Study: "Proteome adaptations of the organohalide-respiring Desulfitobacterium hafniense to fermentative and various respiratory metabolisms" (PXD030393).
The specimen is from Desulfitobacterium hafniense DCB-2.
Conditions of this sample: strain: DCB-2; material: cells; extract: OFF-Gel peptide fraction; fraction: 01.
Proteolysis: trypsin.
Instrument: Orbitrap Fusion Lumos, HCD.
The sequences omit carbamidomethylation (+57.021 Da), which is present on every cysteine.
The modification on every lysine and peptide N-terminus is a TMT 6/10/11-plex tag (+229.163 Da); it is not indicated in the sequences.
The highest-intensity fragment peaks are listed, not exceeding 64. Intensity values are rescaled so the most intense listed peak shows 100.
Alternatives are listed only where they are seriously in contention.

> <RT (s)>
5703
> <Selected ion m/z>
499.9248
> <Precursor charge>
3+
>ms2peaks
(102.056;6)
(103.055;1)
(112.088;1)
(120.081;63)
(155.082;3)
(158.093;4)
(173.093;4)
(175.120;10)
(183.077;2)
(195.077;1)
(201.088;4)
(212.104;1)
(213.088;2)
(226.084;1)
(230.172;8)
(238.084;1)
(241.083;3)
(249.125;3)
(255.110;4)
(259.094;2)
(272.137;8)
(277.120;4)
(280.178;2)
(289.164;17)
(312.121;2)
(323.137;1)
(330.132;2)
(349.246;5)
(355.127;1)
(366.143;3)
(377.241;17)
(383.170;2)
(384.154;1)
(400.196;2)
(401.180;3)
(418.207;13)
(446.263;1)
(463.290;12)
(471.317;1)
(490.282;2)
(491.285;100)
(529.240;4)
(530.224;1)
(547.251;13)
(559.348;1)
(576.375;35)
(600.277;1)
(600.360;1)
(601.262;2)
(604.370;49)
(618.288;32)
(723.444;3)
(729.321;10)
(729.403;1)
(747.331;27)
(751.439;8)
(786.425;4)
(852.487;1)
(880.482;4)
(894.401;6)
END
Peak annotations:
y1+	175.120
y2+	289.164
y3+	418.207
y4+	547.251
y5+	618.288
y6+	747.331
y7+	894.401
b1+	377.241
b2+	491.285
b3+	604.370
b4+	751.439
b5+	880.482
y1-NH3+	158.093
y2-NH3+	272.137
y3-H2O+	400.196
y3-NH3+	401.180
y4-H2O+	529.240
y4-NH3+	530.224
y5-H2O+	600.277
y5-NH3+	601.262
y6-H2O+	729.321
a1+	349.246
a2+	463.290
a3+	576.375
a4+	723.444
a5+	852.487
EA-CO internal	173.093
EA-H2O internal	183.077
EA internal	201.088
EE-H2O internal	241.083
FE-CO internal	249.125
EE internal	259.094
FE internal	277.120
EAE-H2O internal	312.121
EAE internal	330.132
immonium E	102.056
immonium R-NH3	112.088
immonium F	120.081
tag ion	230.172
Candidate sequences:
1. FNIFEAEENR: 0.99
Theoretical neutral mass: 1496.7462 Da
Mass error: +4.2 ppm
Share of listed intensity explained: 93%
Cleavages seen: 9 of 9
From protein: Dinitrogenase iron-molybdenum cofactor biosynthesis protein (Dhaf_1986, B8FRB1)
Protein's organism: Desulfitobacterium hafniense
Observed mass: 1496.753 Da
Termini: one end was not made by the enzyme
Residues the ladder does not order: none